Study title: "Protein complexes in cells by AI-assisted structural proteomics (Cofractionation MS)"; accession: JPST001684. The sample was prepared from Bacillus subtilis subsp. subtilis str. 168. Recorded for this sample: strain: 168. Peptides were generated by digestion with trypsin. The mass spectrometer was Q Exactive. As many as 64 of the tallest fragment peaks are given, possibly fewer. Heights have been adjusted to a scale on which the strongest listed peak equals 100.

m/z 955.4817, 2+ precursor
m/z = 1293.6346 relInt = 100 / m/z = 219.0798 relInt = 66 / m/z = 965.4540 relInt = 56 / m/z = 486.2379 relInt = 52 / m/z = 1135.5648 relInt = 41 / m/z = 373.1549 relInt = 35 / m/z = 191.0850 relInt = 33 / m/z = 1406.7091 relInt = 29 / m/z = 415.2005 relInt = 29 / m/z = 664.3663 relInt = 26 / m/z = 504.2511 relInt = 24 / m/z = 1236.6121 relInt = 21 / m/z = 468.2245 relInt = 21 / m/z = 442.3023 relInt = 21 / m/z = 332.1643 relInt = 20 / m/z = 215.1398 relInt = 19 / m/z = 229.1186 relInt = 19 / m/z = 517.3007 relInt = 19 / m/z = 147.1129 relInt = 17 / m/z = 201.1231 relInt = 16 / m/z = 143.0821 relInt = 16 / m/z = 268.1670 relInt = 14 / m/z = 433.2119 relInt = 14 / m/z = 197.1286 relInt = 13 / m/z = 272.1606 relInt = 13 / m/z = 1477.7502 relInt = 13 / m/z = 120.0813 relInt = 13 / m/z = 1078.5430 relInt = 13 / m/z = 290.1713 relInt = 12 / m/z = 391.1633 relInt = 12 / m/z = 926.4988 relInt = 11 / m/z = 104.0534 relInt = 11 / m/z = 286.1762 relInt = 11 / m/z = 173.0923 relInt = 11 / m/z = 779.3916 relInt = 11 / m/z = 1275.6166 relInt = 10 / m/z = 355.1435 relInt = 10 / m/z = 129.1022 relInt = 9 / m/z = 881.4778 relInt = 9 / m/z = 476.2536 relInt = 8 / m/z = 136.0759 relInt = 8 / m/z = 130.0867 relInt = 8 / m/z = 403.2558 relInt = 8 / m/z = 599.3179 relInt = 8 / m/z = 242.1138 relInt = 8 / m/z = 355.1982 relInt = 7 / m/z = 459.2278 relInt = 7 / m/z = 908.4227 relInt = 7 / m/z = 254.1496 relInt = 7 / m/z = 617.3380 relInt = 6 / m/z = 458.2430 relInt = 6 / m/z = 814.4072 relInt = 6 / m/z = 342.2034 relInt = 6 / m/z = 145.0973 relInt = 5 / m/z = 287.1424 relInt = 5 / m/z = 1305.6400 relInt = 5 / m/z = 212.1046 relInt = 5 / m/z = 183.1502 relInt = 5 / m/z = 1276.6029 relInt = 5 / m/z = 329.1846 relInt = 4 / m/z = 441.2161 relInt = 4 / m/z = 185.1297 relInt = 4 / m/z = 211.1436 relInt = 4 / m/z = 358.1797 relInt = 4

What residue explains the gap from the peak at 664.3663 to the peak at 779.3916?
The residue matching the gap of 115.0253 is aspartate (D), residue mass 115.0269.

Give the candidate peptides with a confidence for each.
SMITALGTGIGEDFNLE(me)K [fairly high, 90%]

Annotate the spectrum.
104.0534 -> Imm-M, 120.0813 -> Imm-F, 129.1022 -> y1-H2O, 130.0867 -> y1-NH3, 145.0973 -> internal TA-CO, 147.1129 -> y1, 173.0923 -> internal TA, 185.1297 -> internal AL, 191.0850 -> a2, 197.1286 -> internal IT-H2O, 215.1398 -> internal IT, 219.0798 -> b2, 268.1670 -> internal ITA-H2O, 272.1606 -> y2-H2O, 286.1762 -> internal ITA, 290.1713 -> y2, 329.1846 -> internal LGTG, 332.1643 -> b3, 403.2558 -> y3, 415.2005 -> b4-H2O, 433.2119 -> b4, 476.2536 -> a5, 486.2379 -> b5-H2O, 504.2511 -> b5, 517.3007 -> y4, 599.3179 -> b6-H2O, 617.3380 -> b6, 664.3663 -> y5, 779.3916 -> y6, 814.4072 -> b9-H2O, 965.4540 -> y8, 1078.5430 -> y9, 1135.5648 -> y10, 1236.6121 -> y11, 1275.6166 -> y12-H2O, 1276.6029 -> y12-NH3, 1293.6346 -> y12, 1406.7091 -> y13, 1477.7502 -> y14

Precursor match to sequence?
Theoretical m/z 955.4824; mass error -0.7 ppm.

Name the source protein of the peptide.
DNA gyrase subunit B (gyrB, P05652), residues 473 to 490.

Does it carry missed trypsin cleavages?
It has none.